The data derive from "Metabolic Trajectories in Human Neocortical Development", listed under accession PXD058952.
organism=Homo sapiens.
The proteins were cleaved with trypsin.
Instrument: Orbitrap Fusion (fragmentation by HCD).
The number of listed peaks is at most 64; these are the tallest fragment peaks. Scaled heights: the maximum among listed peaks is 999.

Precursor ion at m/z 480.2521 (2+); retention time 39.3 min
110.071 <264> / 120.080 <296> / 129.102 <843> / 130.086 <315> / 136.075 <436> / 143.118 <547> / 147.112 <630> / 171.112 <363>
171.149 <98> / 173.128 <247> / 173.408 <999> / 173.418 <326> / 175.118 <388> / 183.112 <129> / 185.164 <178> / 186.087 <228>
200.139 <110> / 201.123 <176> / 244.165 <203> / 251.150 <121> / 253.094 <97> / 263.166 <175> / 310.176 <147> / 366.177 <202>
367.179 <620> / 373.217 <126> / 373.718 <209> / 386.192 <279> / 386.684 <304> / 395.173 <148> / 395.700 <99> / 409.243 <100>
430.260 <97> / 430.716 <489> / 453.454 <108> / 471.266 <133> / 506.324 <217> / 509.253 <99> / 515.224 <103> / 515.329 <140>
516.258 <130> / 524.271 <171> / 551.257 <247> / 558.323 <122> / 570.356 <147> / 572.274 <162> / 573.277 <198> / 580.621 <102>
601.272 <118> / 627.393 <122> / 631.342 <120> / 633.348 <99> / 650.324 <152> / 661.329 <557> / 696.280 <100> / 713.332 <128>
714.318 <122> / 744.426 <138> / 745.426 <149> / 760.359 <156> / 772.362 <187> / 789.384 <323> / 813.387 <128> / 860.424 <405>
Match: VAQHDVYK
Conf.: 99%
Modifications: none | Precursor mass error: +2.5 ppm | From protein: Electron transfer flavoprotein subunit alpha, mitochondrial (ETFA, P13804) | Species: Homo sapiens | Order not shown by the fragments: none
Annotated peaks: 110.071 (imm H), 129.102 (y1-H2O), 130.086 (y1-NH3), 136.075 (imm Y), 143.118 (a2), 147.112 (y1), 171.112 (b2), 253.094 (int(HD)), 310.176 (y2), 386.192 (y6-H2O^2), 386.684 (y6-NH3^2), 409.243 (y3), 430.716 (y7^2), 515.224 (int(HDVY)), 524.271 (y4), 551.257 (b5), 650.324 (b6), 661.329 (y5), 772.362 (y6-NH3), 789.384 (y6), 813.387 (b7), 860.424 (y7)